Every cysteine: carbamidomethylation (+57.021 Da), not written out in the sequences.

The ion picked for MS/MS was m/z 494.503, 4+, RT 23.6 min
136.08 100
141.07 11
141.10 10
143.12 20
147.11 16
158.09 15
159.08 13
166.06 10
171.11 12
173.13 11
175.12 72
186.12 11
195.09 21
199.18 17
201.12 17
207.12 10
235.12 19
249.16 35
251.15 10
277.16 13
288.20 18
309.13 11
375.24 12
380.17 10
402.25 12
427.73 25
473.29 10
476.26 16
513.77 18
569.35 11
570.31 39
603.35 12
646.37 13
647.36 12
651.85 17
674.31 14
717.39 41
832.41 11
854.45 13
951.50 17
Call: ANGHIFNVGNPHNEVTVR
Confidence: probable, 90%
Alternative assignments: nothing close
Mods: none; Formula: C85H131N29O26; Calculated mass: 1973.9820 Da; Intensity explained: 31%; Bonds covered: 7 of 17; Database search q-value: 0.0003; Residues whose order the peaks leave open: A1-H4, I5-N10, E14-V15, T16-V17
Annotated peaks: 158.09: a2; 175.12: y1; 309.13: int. NGH; 375.24: y3; 380.17: b4; 427.73: y7++; 476.26: y8++; 603.35: y5; 717.39: y6; 854.45: y7; 951.50: y8

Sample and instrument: Protease for the digest: trypsin. Fragmented by HCD.